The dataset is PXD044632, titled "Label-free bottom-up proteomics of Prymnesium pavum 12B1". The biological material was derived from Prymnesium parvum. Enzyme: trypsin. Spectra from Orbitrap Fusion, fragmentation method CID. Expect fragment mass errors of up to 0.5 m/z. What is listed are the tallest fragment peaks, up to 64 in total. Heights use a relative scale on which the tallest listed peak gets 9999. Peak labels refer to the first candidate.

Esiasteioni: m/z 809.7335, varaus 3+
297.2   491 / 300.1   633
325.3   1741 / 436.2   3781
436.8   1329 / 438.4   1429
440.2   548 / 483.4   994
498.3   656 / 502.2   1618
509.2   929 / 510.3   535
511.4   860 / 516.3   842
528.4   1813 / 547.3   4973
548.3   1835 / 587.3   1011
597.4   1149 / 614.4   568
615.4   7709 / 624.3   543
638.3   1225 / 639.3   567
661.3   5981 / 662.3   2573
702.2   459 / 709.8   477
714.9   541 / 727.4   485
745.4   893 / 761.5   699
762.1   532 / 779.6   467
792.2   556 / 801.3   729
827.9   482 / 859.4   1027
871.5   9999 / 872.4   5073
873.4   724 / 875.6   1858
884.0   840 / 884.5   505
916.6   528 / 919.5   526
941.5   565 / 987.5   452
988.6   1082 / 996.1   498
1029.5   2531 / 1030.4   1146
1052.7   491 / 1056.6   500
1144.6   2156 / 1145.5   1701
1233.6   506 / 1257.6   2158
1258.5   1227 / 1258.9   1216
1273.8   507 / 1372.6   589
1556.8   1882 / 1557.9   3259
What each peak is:
ion	m/z
y4	547.3
y5 +N	661.3
y7 +PI	871.5
y7(2+)	436.2
y9 +GQ	1056.6
b4	325.3
b5 +L	438.4
b6 +A	509.2
b7 +E	638.3
b10 +DYL	1029.5
b11 +D	1144.6
b12 +I	1257.6
b14(2+) +NG	714.9
b15 +Q	1556.8
b17(2+) +PI	884.0
a4	297.2
y4 M+1	548.3
b7 M+1	639.3
y5 M+1	662.3
y7 M+1	872.4
b10 M+1	1030.4
b11 M+1	1145.5
b12 M+1	1258.5
Interpretation: GPAVLAEDYLDINGQPINPQM(+15.99)R, firm, 99%
Chemical formula: C105H167N29O35S
Bond coverage: 12 of 21
Protein match: Vacuolar proton pump subunit B (AB1Y20_020079, A0AB34JWJ6)
Protein positions: 117-138
Order not shown by the fragments: G1-V4, D8-L10, P16-I17, P19-R22